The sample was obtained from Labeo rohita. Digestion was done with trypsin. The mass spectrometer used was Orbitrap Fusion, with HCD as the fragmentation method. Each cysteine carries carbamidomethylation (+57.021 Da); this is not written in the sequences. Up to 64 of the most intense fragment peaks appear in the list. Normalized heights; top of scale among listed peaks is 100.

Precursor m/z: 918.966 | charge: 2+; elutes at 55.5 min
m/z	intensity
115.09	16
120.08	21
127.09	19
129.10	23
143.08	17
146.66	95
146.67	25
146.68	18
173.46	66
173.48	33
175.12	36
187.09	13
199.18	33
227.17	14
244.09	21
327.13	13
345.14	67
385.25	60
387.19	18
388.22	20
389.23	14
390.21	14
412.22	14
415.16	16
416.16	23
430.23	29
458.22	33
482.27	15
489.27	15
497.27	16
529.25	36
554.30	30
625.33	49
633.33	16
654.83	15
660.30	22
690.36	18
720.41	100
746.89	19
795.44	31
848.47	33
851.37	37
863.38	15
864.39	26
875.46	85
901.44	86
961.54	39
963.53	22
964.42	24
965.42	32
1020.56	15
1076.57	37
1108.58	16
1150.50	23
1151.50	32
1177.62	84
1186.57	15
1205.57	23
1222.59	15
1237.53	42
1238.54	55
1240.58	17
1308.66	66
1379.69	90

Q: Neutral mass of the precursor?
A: 1835.917 Da, which is the difference m/z − 1.00728 multiplied by 2.

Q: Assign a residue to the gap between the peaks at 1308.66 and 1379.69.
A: Observed difference: 71.03. Matching residue: alanine (A). Residue mass: 71.04.

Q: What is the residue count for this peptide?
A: 17 amino acid residues.

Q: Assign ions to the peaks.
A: y1 (175.12); y3 (385.25); y6 (720.41); y7 (848.47); y8 (961.54); y9 (1076.57); y10 (1177.62); y11 (1308.66); y11 2+ (654.83); y12 (1379.69); y12 2+ (690.36); y13 2+ (746.89); b2 (143.08); b4 (345.14); b5 (458.22); b6 (529.25); b7 (660.30); b4-H2O (327.13); a2 (115.09); a5 (430.23)

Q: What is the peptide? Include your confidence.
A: AASDIAMTDLQPTHPIR
Probability: 0.99
Probably mixed in: LIDQQSWTDDGSVSQR (2+), giving b2 (227.17); y3 (390.21); y4 (489.27); y6 (633.33); y8 (863.38); y9 (964.42); y10 (1150.50); y11 (1237.53)